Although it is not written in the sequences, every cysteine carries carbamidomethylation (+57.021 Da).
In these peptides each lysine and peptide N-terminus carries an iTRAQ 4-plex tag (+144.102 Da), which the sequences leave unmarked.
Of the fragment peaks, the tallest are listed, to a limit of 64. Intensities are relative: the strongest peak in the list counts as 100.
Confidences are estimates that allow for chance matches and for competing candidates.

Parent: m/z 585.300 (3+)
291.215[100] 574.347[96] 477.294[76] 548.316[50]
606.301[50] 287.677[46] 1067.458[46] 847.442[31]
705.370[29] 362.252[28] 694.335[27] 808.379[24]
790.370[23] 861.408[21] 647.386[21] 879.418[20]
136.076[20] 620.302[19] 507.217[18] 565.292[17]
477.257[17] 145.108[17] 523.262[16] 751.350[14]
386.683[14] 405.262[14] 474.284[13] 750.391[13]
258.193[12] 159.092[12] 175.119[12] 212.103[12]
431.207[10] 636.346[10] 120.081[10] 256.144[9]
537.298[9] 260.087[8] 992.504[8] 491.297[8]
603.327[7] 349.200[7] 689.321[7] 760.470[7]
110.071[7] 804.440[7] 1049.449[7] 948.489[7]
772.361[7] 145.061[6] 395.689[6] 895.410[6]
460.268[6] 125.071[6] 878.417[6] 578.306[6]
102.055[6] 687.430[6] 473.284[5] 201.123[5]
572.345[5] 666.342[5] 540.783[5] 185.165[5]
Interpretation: LFCEGGSGDLPWK
Conf.: confident, 99%
Mods: only the fixed ones
Calculated monoisotopic mass: 1752.8749 Da
Intensity explained: 52%
Taxon: Mus musculus
Neutral mass: 1752.878 Da
Residues the ladder does not order: G8-D9
What each peak is: 102.055: immonium E, 120.081: immonium F, 145.061: internal GS, 145.108: intact tag, 159.092: immonium W, 258.193: b1+, 260.087: internal SGD, 287.677: y3++, 291.215: y1+, 405.262: b2+, 460.268: y2-NH3+, 477.294: y2+, 537.298: a3+, 565.292: b3+, 574.347: y3+, 666.342: a4+, 687.430: y4+, 694.335: b4+, 751.350: b5+, 790.370: b6-H2O+, 808.379: b6+, 895.410: b7+, 1049.449: b9-H2O+, 1067.458: b9+

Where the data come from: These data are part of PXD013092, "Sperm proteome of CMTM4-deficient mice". The sample was sourced from Mus musculus. Sample conditions: material: sperm; itraq mix: Cmtm4 knockout and wild type. Digestion protease: trypsin. MS/MS acquired on Q Exactive.